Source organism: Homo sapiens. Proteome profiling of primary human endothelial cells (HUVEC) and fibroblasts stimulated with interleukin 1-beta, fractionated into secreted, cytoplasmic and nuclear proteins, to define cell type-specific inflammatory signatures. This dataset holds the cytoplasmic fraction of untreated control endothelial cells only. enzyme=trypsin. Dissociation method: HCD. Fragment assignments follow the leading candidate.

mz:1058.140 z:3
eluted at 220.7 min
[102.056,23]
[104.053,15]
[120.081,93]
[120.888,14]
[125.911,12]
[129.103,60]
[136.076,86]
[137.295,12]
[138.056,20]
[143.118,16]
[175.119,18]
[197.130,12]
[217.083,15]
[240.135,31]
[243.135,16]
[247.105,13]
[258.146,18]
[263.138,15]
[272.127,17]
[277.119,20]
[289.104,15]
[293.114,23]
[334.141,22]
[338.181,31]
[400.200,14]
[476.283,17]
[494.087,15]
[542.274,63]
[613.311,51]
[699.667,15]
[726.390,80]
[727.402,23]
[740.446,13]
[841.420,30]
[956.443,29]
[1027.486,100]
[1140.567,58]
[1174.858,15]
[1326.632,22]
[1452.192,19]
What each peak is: 175.119 is y1 +R, 338.181 is y2 +Y, 542.274 is y4 +GF, 613.311 is y5 +A, 726.390 is y6 +L, 841.420 is y7 +D, 956.443 is y8 +D, 1027.486 is y9 +A, 1140.567 is y10 +L, 1326.632 is y12 +GE, 258.146 is b3 +GSL, 240.135 is b3-H2O, 217.083 is int(SE), 243.135 is int(EL), 277.119 is int(EF), 293.114 is int(YE), 334.141 is int(FEG), 102.056 is E immonium, 104.053 is M immonium, 120.081 is F immonium, 136.076 is Y immonium
Peptide call: GSLVKDSQYEMDSEFEGELADDLAGFYR picked at isotope +1
How sure: fair, 80%
Could also be: GSLVKDSQ(deam)YEMDSEFEGELADDLAGFYR, speculative, 10%
Protein: Aminopeptidase N (ANPEP, P15144); Protein positions: 168-195; Taxon: Homo sapiens